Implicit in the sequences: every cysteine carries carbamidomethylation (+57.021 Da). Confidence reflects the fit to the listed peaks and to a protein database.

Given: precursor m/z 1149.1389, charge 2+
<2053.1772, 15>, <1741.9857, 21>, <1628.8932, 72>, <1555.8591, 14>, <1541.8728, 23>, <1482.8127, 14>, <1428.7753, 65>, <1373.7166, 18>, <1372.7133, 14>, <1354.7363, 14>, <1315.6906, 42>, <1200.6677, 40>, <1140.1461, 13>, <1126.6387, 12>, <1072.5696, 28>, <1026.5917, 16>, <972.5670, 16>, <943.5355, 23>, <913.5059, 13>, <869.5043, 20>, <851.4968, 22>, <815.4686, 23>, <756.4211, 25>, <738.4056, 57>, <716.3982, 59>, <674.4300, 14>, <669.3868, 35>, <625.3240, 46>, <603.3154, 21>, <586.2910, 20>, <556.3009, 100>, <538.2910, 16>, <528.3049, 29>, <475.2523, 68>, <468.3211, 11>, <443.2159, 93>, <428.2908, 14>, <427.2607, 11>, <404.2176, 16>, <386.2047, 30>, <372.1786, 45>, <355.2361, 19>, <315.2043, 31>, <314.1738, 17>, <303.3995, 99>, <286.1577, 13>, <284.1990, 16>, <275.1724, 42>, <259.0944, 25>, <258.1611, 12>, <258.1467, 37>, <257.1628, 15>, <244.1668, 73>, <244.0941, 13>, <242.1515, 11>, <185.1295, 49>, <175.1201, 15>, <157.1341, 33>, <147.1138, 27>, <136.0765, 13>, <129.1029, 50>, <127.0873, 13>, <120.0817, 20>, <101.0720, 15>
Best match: AIEELISLLDKEQVLQAEQK
Chance of being right: 0.99
Molecular formula: C101H173N25O35; Monoisotopic mass: 2296.2526 Da; Error: +4.6 ppm; Backbone bonds with an ion: 18 of 19; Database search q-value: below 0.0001; From protein: Mitochondrial proton/calcium exchanger protein (Letm1, P91927); Measured neutral mass: 2296.263 Da; Order taken from the database: A1-I2
Peak labels:
<2053.1772, 15> <?>, <1741.9857, 21> <y15>, <1628.8932, 72> <y14>, <1555.8591, 14> <?>, <1541.8728, 23> <y13>, <1482.8127, 14> <b13>, <1428.7753, 65> <y12>, <1373.7166, 18> <?>, <1372.7133, 14> <?>, <1354.7363, 14> <?>, <1315.6906, 42> <y11>, <1200.6677, 40> <y10>, <1140.1461, 13> <parent-H2O(2+)>, <1126.6387, 12> <?>, <1072.5696, 28> <y9>, <1026.5917, 16> <?>, <972.5670, 16> <?>, <943.5355, 23> <y8>, <913.5059, 13> <?>, <869.5043, 20> <b8>, <851.4968, 22> <b8-H2O>, <815.4686, 23> <y7>, <756.4211, 25> <b7>, <738.4056, 57> <b7-H2O>, <716.3982, 59> <y6>, <674.4300, 14> <?>, <669.3868, 35> <b6>, <625.3240, 46> <?>, <603.3154, 21> <y5>, <586.2910, 20> <y5-NH3>, <556.3009, 100> <b5>, <538.2910, 16> <b5-H2O>, <528.3049, 29> <a5>, <475.2523, 68> <y4>, <468.3211, 11> <?>, <443.2159, 93> <b4>, <428.2908, 14> <?>, <427.2607, 11> <?>, <404.2176, 16> <y3>, <386.2047, 30> <y3-H2O>, <372.1786, 45> <IEE internal>, <355.2361, 19> <?>, <315.2043, 31> <?>, <314.1738, 17> <b3>, <303.3995, 99> <?>, <286.1577, 13> <?>, <284.1990, 16> <?>, <275.1724, 42> <y2>, <259.0944, 25> <EE internal>, <258.1611, 12> <?>, <258.1467, 37> <y2-NH3>, <257.1628, 15> <y2-H2O>, <244.1668, 73> <?>, <244.0941, 13> <?>, <242.1515, 11> <LQ internal>, <185.1295, 49> <b2>, <175.1201, 15> <?>, <157.1341, 33> <a2>, <147.1138, 27> <y1>, <136.0765, 13> <?>, <129.1029, 50> <y1-H2O>, <127.0873, 13> <?>, <120.0817, 20> <?>, <101.0720, 15> <immonium Q>

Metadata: The sample comes from Drosophila melanogaster. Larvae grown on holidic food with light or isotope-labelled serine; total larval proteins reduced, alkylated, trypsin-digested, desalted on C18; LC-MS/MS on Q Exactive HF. The proteins underwent trypsin digestion. Peptide fragmentation: HCD.